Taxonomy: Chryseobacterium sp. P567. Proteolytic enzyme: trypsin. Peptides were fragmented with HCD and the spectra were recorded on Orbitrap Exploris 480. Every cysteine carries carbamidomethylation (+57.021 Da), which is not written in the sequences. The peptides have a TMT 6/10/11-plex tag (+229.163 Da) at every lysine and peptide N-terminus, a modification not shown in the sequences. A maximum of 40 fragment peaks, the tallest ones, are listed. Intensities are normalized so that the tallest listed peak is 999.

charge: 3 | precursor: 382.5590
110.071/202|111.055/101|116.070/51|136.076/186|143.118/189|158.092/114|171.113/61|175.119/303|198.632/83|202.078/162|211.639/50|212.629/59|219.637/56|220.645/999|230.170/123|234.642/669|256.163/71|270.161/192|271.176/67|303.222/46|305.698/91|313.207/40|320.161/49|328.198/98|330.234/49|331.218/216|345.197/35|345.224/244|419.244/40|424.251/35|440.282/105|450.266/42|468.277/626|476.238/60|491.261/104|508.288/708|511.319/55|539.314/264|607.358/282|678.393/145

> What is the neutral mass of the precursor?
Result 1144.655 Da; calc: (m/z − 1.00728) × 3.

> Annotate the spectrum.
y1 +R	175.119
y3 +GI	345.224
y4 +Y	508.288
y5 +V	607.358
y6 +A	678.393
b1 +T	331.218
b2 +H	468.277
b2^2+	234.642
b3 +A	539.314
b3^2+	270.161
y1-NH3	158.092
y2-NH3	271.176
y3-NH3	328.198
y4-NH3	491.261
b2-H2O	450.266
a1	303.222
a2	440.282
a3	511.319
int(AV-CO)	143.118
int(AV)	171.113
int(VYG)	320.161
H immonium	110.071
Y immonium	136.076
whole tag	230.170

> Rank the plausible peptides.
THAVYGIR
Match probability: 0.99
Lower-ranked matches: none

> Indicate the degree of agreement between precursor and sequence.
Error -0.4 ppm vs. calculated m/z 382.5591.

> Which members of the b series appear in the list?
b1, b2 and b3.

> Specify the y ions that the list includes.
y1, y3, y4, y5 and y6.